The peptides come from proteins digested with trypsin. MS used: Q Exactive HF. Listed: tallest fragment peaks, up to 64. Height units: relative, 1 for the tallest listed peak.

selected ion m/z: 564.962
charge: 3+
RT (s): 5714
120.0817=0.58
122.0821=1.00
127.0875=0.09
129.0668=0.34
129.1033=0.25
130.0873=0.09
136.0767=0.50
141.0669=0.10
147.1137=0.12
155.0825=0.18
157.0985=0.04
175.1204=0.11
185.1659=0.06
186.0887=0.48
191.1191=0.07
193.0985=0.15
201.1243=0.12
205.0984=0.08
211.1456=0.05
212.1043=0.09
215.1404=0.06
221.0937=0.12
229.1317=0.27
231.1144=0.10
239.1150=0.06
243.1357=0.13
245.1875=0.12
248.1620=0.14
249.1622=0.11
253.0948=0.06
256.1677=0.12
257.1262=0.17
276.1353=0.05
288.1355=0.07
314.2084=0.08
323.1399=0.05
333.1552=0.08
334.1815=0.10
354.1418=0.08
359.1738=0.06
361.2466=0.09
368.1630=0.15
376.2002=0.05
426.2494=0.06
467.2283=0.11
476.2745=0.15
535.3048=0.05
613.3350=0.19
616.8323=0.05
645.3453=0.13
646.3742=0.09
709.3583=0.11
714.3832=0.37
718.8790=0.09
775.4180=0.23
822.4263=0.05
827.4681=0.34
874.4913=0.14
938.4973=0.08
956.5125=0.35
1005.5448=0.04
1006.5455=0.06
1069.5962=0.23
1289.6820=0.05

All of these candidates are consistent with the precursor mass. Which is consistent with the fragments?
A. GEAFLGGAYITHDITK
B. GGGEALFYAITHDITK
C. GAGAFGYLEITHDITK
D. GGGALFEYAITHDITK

Answer: C, GAGAFGYLEITHDITK. The number of matched b and y ions is 7 for A, 7 for B, 17 for C and 7 for D.

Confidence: near certain, 99%
Annotation:
ion	m/z
y1	147.1137
y2	248.1620
y3	361.2466
y4	476.2745
y5	613.3350
y6	714.3832
y7	827.4681
y8	956.5125
y9	1069.5962
y9++	535.3048
y10++	616.8323
y11	1289.6820
y11++	645.3453
y12++	718.8790
b2	129.0668
b3	186.0887
b4	257.1262
y1-H2O	129.1033
y1-NH3	130.0873
y8-H2O	938.4973
b4-H2O	239.1150
a4	229.1317
int(GY-CO)	193.0985
int(FG)	205.0984
int(IT)	215.1404
int(GY)	221.0937
int(LE)	243.1357
int(HD)	253.0948
int(GAF)	276.1353
int(GAFG)	333.1552
int(THD)	354.1418
int(FGY)	368.1630
int(ITHD)	467.2283
F immonium	120.0817
Y immonium	136.0767